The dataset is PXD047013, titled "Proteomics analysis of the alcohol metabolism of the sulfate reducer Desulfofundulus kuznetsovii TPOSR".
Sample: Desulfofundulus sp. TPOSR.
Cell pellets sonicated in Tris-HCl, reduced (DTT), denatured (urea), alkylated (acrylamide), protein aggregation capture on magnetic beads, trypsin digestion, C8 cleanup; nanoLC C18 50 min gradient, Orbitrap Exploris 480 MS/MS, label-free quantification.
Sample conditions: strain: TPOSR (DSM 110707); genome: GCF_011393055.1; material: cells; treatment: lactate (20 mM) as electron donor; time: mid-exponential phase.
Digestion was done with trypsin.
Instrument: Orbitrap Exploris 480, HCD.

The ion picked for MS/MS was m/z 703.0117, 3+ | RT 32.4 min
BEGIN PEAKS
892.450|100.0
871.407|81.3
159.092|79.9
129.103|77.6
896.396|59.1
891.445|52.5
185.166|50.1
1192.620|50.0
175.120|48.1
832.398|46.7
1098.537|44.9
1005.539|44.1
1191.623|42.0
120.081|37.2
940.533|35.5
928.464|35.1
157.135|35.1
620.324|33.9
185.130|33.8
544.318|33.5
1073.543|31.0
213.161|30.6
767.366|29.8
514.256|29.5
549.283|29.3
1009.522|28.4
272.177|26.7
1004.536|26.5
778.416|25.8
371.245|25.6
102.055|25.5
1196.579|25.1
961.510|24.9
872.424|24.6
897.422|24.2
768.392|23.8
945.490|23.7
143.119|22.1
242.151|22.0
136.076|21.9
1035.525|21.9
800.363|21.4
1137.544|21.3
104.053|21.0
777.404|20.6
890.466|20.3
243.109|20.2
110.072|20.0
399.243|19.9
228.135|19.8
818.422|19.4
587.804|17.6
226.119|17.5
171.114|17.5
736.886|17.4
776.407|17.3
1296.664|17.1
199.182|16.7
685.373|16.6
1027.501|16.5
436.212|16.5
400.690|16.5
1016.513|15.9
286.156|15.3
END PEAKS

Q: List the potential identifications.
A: AGNKGWDAAVGAIEM(+15.99)ANLM(+15.99)R [0.99]

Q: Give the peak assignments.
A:
| m/z | ion |
|---|---|
| 871.41 | b9 |
| 159.09 | imm W |
| 896.40 | y7 |
| 175.12 | y1 |
| 832.40 | y7-CH4SO |
| 1098.54 | b12 |
| 620.32 | y5 |
| 1073.54 | y10-CH4SO |
| 767.37 | y6 |
| 514.26 | b11²⁺ |
| 549.28 | y4 |
| 102.06 | imm E |
| 945.49 | y8-CH4SO |
| 242.15 | internal AAV |
| 800.36 | b8 |
| 1137.54 | y10 |
| 104.05 | imm M |
| 243.11 | b3 |
| 228.14 | internal AVG |
| 1027.50 | b11 |
| 436.21 | b9²⁺ |
| 400.69 | b8²⁺ |

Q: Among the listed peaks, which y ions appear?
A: y1, y4, y5, y6, y7 and y10.

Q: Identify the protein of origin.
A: 6,7-dimethyl-8-ribityllumazine synthase (ribH, A0A1M6KFX8, Desulfofundulus thermosubterraneus), residues 133 to 152.